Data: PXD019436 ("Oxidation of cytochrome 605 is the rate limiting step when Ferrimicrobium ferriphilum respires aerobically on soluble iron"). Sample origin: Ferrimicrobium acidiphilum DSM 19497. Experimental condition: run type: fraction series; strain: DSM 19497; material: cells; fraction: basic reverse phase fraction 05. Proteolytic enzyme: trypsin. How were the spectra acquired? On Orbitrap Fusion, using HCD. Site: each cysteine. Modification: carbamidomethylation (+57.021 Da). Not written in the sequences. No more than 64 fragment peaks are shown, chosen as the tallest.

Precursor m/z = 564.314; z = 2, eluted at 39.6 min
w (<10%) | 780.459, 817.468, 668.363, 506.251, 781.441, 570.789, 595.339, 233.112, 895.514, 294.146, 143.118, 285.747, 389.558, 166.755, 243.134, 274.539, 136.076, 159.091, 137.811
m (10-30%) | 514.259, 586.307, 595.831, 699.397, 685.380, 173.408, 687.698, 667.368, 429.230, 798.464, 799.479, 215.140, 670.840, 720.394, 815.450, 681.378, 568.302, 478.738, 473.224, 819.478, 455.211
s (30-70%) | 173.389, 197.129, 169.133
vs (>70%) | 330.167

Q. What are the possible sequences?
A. LEETILVPVD (very strong, 99%)

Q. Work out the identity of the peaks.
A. 215.140 is a(2); 233.112 is y(2); 243.134 is b(2); 330.167 is y(3); 429.230 is y(4); 455.211 is b(4)-H2O; 473.224 is b(4); 568.302 is b(5)-H2O; 586.307 is b(5); 681.378 is b(6)-H2O; 699.397 is b(6); 780.459 is b(7)-H2O; 798.464 is b(7); 895.514 is b(8)

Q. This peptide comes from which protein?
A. ATP synthase gamma chain (atpG, A0A0D8FW94), residues 181 to 190.

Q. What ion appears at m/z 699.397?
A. For m/z 699.397, the assignment is b(6): the first 6 residues (LEETIL), charge 1+.